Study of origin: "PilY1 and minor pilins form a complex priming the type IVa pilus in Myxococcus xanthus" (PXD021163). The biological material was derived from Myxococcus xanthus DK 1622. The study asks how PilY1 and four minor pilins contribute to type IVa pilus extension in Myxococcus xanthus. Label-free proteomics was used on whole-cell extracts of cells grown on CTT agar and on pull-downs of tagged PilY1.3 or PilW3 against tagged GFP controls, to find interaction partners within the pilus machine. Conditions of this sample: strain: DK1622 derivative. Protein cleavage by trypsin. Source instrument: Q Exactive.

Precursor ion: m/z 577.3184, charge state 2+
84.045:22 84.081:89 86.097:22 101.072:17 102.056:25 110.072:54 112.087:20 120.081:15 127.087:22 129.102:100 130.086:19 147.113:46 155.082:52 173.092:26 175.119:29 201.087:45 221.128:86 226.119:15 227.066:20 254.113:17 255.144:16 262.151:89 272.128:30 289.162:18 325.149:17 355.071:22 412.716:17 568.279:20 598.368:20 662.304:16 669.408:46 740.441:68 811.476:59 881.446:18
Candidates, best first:
1. EAAAAAATRPPK [99%]
Elemental formula: C49H84N16O16
Calculated mass: 1152.6251 Da
Precursor mass error: -2.5 ppm
Share of listed intensity explained: 54%
Bonds covered: 7 of 11
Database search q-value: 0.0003
Order taken from the database: E1-A2, T8-P11
What each peak is:
- imm(E-H2O), 84.045
- imm(K-NH3), 84.081
- a1, 102.056
- imm(R-NH3), 112.087
- y1-H2O, 129.102
- y1-NH3, 130.086
- y1, 147.113
- a2, 173.092
- b2, 201.087
- b3-H2O, 254.113
- b3, 272.128
- b4-H2O, 325.149
- y5, 598.368
- y6, 669.408
- y7, 740.441
- y8, 811.476